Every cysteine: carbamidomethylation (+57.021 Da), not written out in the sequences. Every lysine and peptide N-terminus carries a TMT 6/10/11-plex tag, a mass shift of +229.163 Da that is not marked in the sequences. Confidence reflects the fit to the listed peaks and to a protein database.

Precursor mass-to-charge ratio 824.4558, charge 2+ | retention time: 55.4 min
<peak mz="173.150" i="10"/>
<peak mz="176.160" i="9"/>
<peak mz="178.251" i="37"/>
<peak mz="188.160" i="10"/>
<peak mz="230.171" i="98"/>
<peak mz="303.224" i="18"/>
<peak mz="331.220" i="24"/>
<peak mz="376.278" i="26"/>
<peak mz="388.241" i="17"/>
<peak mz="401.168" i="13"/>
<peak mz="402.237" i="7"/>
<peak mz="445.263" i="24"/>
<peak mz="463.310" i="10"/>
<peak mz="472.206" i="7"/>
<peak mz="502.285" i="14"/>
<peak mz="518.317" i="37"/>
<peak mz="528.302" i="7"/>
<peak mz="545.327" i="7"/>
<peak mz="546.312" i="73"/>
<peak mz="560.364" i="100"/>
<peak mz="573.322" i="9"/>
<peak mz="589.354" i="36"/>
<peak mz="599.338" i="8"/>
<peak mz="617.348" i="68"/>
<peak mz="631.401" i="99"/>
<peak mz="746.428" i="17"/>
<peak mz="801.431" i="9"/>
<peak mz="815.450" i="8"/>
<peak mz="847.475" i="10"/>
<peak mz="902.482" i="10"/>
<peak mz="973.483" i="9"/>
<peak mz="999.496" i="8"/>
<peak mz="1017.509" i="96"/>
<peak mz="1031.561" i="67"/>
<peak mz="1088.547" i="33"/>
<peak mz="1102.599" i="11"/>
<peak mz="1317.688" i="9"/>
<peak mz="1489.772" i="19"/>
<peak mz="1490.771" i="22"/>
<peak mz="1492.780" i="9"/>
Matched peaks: 230.171 is whole tag, 303.224 is a1, 331.220 is b1, 376.278 is y1, 388.241 is b2, 401.168 is internal PSTD, 445.263 is b3, 463.310 is y2, 472.206 is internal PSTDA, 518.317 is a4, 528.302 is b4-H2O, 546.312 is b4, 560.364 is y3, 589.354 is a5, 599.338 is b5-H2O, 617.348 is b5, 631.401 is y4, 746.428 is y5, 801.431 is b7, 815.450 is prec-H2O^2+, 847.475 is y6, 902.482 is b8, 999.496 is b9-H2O, 1017.509 is b9, 1031.561 is y8, 1088.547 is b10, 1102.599 is y9, 1317.688 is y12
Best match: TGGTAPSTDAPSK
Estimated confidence: confident
PTMs: only the fixed ones
Formula: C64[13C]8H120N16[15N]2O25
Explained intensity: 85%
Bond coverage: 11 of 12
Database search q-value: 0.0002
Protein's organism: Desulfitobacterium hafniense
Measured neutral mass: 1646.897 Da
Order not fixed by the main ion series: P6-S7

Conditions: The sample derives from Desulfitobacterium hafniense DCB-2. Conditions of this sample: strain: DCB-2; material: cells; extract: OFF-Gel peptide fraction; fraction: 07. Protease: trypsin. Spectra from Orbitrap Fusion Lumos, fragmentation method HCD.